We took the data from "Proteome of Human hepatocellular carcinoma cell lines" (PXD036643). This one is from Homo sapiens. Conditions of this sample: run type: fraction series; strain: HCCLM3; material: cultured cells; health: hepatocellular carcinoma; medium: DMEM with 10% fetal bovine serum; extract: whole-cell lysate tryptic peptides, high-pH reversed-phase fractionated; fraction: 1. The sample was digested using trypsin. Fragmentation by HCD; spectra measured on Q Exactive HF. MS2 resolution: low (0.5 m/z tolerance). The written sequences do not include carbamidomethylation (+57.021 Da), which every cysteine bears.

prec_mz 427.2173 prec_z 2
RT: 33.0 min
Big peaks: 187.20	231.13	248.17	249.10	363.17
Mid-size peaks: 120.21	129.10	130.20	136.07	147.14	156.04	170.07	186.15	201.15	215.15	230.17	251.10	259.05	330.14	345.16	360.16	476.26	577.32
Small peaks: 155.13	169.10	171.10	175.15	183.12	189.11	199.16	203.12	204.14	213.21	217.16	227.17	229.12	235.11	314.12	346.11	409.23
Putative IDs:
  EFTIDTK, probability 99%
Intensity explained: 55% | Cleavages seen: 5 of 6 | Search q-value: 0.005 | Source protein: Filamin-B (FLNB, O75369) | Location: 1060-1066 | Protein's organism: Homo sapiens | Observed mass: 852.420 Da | Residues the ladder does not order: E1-F2
Fragment matches: 147.14 y1 | 248.17 y2 | 363.17 y3 | 476.26 y4 | 577.32 y5 | 129.10 y1-H2O | 230.17 y2-H2O | 231.13 y2-NH3 | 345.16 y3-H2O | 259.05 b2-H2O | 360.16 b3-H2O | 120.21 immonium F